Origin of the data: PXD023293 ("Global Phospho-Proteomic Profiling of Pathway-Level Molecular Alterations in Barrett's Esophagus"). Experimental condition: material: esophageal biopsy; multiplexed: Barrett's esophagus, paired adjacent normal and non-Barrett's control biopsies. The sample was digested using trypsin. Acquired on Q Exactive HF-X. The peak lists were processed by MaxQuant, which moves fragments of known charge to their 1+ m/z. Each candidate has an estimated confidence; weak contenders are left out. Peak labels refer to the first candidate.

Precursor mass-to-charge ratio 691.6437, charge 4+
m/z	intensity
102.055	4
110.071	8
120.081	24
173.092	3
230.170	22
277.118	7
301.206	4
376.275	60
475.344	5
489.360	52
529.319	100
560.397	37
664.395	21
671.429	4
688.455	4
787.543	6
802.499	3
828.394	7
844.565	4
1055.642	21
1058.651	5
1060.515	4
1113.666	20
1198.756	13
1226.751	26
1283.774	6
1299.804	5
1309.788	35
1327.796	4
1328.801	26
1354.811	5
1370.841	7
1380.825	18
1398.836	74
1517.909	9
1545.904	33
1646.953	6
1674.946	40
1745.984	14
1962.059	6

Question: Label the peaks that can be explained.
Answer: y1 (376.275), y2 (489.360), y3 (560.397), y4 (688.455), y5 (802.499), b3 (787.543), b4 (844.565), b7 (1113.666), b8 (1226.751), b9 (1327.796), b10 (1398.836), b11 (1545.904), b12 (1674.946), b13 (1745.984), b15 (1962.059), y4-NH3 (671.429), b9-H2O (1309.788), b10-H2O (1380.825), a8 (1198.756), a9 (1299.804), a10 (1370.841), a11 (1517.909), a12 (1646.953), TA internal (173.092), FE internal (277.118), imm E (102.055), imm F (120.081), cleaved tag (230.170)

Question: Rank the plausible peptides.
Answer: (tmt)-TVK(tmt)GPDGLTAFEATDNQAIK(tmt) (99%)

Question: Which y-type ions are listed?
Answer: y1, y2, y3, y4 and y5.

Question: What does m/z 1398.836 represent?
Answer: Peak at m/z 1398.836, assigned b10: the first 10 residues (TVKGPDGLTA), charge 1+.

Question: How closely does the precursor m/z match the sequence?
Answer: The computed m/z is 691.6429; the error is therefore +1.2 ppm.